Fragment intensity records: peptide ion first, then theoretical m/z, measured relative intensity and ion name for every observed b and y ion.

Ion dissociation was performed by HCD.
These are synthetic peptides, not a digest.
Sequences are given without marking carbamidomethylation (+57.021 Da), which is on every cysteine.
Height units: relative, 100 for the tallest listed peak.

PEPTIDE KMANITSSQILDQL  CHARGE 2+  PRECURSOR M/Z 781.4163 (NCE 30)
132.102	5	y1
260.160	38	y2
331.180	5	b3
375.187	30	y3
445.223	6	b4
481.242	21	b9²⁺
488.271	15	y4
537.784	29	b10²⁺
558.307	40	b5
594.326	8	b11²⁺
601.356	6	y5
659.354	27	b6
715.869	5	b13²⁺
746.387	19	b7
833.419	14	b8
961.477	96	b9
1004.526	2	y9
1074.561	100	b10
1117.610	1	y10
1187.645	50	b11
1302.672	32	b12

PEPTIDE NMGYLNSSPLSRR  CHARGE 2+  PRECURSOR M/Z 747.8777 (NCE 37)
175.119	60	y1
246.091	100	b2
303.112	74	b3
358.214	3	y6²⁺
401.730	5	y7²⁺
458.752	7	y8²⁺
466.175	17	b4
515.294	10	y9²⁺
579.260	7	b5
596.825	10	y10²⁺
625.336	20	y11²⁺
628.389	11	y5
690.856	17	y12²⁺
715.421	9	y6
802.453	10	y7
916.496	18	y8
1029.580	8	y9
1192.643	2	y10
1249.665	7	y11
1320.636	3	b12

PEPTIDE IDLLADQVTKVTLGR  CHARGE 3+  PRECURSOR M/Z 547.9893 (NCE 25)
175.119	1	y1
229.118	32	b2
232.140	1	y2
342.202	22	b3
345.224	2	y3
437.279	2	y8²⁺
446.272	5	y4
455.286	3	b4
501.309	8	y9²⁺
526.324	1	b5
545.341	5	y5
558.822	19	y10²⁺
594.341	100	y11²⁺
650.883	73	y12²⁺
673.436	2	y6
707.425	99	y13²⁺
764.938	77	y14²⁺
774.483	5	y7
873.552	2	y8

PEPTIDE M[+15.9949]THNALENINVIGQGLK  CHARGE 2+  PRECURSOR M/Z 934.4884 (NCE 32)
147.113	22	y1
260.197	6	y2
317.218	39	y3
386.149	24	b3
445.277	12	y4
500.192	33	b4
502.298	100	y5
571.229	52	b5
577.767	6	b10²⁺
615.382	50	y6
627.301	21	b11²⁺
684.313	26	b6
714.451	8	y7
810.447	68	y15²⁺
813.356	18	b7
828.494	45	y8
927.399	15	b8
941.578	17	y9
1040.483	15	b9
1055.621	38	y10
1154.526	12	b10
1184.663	38	y11
1253.594	21	b11
1297.747	29	y12
1368.785	28	y13
1482.828	21	y14

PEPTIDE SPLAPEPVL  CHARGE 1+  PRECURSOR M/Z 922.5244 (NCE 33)
185.092	7	b2
231.170	7	y2
298.176	36	b3
328.223	100	y3
369.213	35	b4
457.266	4	y4
466.266	6	b5
554.318	28	y5
595.309	9	b6
625.356	6	y6
791.430	2	b8

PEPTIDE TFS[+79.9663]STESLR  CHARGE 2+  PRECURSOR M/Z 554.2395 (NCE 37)
175.119	65	y1
249.123	33	b2
288.203	13	y2
375.235	69	y3
504.278	61	y4
605.325	76	y5
692.357	100	y6
859.356	24	y7

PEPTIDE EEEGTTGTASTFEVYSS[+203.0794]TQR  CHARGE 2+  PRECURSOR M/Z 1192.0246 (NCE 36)
175.119	34	y1
259.092	42	b2
694.337	34	y4
781.369	42	y5
944.432	100	y6
1043.500	85	y7
1172.543	32	y8
1319.611	46	y9
1420.659	37	y10
1507.691	87	y11

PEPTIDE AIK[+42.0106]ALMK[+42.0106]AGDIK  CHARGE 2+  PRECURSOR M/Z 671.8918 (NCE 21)
147.113	9	y1
185.128	8	b2
260.197	11	y2
355.234	56	b3
375.224	7	y3
426.271	29	b4
432.245	17	y4
503.282	21	y5
539.355	23	b5
579.831	100	y10²⁺
636.373	6	y11²⁺
670.396	12	b6
673.388	24	y6
804.428	41	y7
840.501	15	b7
911.538	12	b8
917.512	38	y8
968.560	6	b9
988.550	66	y9
1083.587	8	b10
1158.655	18	y10
1196.671	8	b11

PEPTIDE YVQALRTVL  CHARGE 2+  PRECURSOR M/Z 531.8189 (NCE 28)
132.102	6	y1
231.170	2	y2
263.139	24	b2
366.214	2	b6²⁺
391.198	10	b3
400.753	5	y7²⁺
416.737	6	b7²⁺
450.287	2	y8²⁺
462.235	3	b4
488.319	8	y4
601.403	15	y5
672.440	44	y6
731.420	2	b6
800.499	100	y7
832.468	8	b7
899.567	8	y8
931.536	4	b8

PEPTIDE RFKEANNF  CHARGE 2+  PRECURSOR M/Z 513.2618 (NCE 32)
166.086	44	y1
280.129	37	y2
304.177	44	b2
316.679	14	b5²⁺
373.701	47	b6²⁺
430.722	44	b7²⁺
432.272	27	b3
561.314	36	b4
632.352	61	b5
746.394	100	b6
860.437	25	b7

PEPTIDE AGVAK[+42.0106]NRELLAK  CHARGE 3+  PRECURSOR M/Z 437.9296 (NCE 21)
129.066	6	b2
147.113	1	y1
218.150	1	y2
228.134	6	b3
299.171	1	b4
422.256	5	y7²⁺
507.309	16	y8²⁺
542.827	100	y9²⁺
592.362	44	y10²⁺
620.872	75	y11²⁺